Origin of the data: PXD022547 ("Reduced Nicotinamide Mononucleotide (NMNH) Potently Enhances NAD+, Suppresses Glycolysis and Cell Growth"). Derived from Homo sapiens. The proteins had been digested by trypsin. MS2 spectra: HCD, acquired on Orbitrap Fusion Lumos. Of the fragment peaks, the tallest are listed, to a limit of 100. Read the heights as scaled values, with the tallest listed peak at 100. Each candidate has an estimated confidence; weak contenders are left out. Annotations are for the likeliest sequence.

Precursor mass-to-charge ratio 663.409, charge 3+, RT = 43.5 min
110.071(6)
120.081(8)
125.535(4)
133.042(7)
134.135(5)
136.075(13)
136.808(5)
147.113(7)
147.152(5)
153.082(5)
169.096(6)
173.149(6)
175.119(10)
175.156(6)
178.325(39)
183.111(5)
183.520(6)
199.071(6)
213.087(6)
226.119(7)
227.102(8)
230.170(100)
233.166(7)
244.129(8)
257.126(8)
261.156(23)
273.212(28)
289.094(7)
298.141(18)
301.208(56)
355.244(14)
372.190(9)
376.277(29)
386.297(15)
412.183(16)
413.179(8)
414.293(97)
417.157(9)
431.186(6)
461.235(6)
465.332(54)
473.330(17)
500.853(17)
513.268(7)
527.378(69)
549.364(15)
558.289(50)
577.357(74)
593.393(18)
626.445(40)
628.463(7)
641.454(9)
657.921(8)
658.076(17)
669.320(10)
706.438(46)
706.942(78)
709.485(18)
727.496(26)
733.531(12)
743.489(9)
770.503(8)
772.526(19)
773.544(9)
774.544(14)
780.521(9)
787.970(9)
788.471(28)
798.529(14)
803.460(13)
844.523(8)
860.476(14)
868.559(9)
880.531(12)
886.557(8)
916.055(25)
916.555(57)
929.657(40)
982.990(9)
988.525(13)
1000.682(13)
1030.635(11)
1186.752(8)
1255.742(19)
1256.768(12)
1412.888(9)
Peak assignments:
mz,ion
376.277,y1
733.531,y2
929.657,y4
465.332,y4++
1000.682,y5
500.853,y5++
593.393,y7++
657.921,y8++
706.438,y9++
787.970,y10++
844.523,y11++
301.208,b1
414.293,b2
577.357,b3
803.460,b5
860.476,b6
988.525,b7
273.212,a1
386.297,a2
549.364,a3
257.126,internal GQA
412.183,internal PEGQ
136.075,imm(Y)
230.170,intact tag
706.942,y9++ 13C
Leading candidate: (tmt)-ALYPEGQAPVK(tmt)K(tmt)
Assignment confidence: confident, 99%
Modified residues: a TMT 6/10/11-plex tag on the N-terminus, a TMT 6/10/11-plex tag on K11 and a TMT 6/10/11-plex tag on K12
Chemical formula: C84[13C]12H157N18[15N]3O23
Calculated monoisotopic mass: 1987.2075 Da
Intensity explained: 49%
Bonds covered: 10 of 11
Species: Homo sapiens
Measured neutral mass: 1987.205 Da
Specificity: one end was not made by the enzyme
Residues the ladder does not order: P9-V10